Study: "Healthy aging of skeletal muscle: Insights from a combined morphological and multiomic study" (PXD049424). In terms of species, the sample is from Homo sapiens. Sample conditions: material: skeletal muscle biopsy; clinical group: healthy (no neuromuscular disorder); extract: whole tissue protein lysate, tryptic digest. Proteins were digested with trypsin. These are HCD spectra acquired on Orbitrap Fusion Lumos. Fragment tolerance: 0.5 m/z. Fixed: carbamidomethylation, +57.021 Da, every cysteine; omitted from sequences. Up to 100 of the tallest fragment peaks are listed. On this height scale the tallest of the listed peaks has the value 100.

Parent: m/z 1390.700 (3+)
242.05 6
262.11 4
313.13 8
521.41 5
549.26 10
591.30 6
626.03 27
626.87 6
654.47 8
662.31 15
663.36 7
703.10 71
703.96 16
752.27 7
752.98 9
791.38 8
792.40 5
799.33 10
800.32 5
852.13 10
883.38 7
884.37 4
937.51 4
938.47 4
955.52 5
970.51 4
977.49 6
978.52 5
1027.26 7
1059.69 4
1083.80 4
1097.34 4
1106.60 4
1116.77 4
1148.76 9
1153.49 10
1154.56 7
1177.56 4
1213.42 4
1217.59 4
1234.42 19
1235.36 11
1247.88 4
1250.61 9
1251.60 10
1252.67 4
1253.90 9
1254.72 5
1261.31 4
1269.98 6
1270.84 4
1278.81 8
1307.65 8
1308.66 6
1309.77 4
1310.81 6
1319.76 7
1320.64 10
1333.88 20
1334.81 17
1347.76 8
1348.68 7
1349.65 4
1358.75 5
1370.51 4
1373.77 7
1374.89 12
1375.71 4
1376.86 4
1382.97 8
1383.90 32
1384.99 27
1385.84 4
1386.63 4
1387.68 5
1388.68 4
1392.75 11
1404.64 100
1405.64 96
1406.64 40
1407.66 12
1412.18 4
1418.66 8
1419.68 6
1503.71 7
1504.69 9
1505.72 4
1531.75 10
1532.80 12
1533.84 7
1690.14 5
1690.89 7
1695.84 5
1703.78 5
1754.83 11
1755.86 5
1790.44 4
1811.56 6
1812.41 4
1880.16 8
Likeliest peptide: LQAVHLEGEKEIAIYQDDLEGDAQ(+0.98)VPGPPTGVHASEISR
Conf.: weak, 45%
Other contenders: LQAVHLEGEKEIAIYQ(+0.98)DDLEGDAQVPGPPTGVHASEISR, very weak, 5%; LQAVHLEGEKEIAIYQDDLEGDAQVPGPPTGVHASEISR at M+1, very weak, 5%
Fragment assignments under the best match: b2 (242.05), y2 (262.11), b3 (313.13), b5 (549.26), y5 (591.30), y19^3 or y12^2 (626.03), y6 or b6 (662.31), y14^2 (703.10), b7 (791.38), b7 iso1 (792.40), y7 (799.33), y7 iso1 (800.32), y9 (955.52), b9 (977.49), y11 (1153.49), y11 iso1 (1154.56), b11-17 (1217.59), b11 or b22^2 (1234.42), y12 (1250.61), y35^3 (1253.90), y13 (1307.65), y13 iso1 (1308.66), b24^2 (1333.88), b12 (1347.76), b12 iso1 (1348.68), b25-18^2 (1374.89), b25^2 (1383.90), y14-17 (1387.68), y14-17 iso1 (1388.68), y14 (1404.64), y14 iso1 (1405.64), y27^2 (1412.18), b13 (1418.66), b13 iso1 (1419.68), y15 (1503.71), b14 (1531.75), y17 (1703.78), b33^2 or y33^2 (1754.83), b34^2 (1790.44)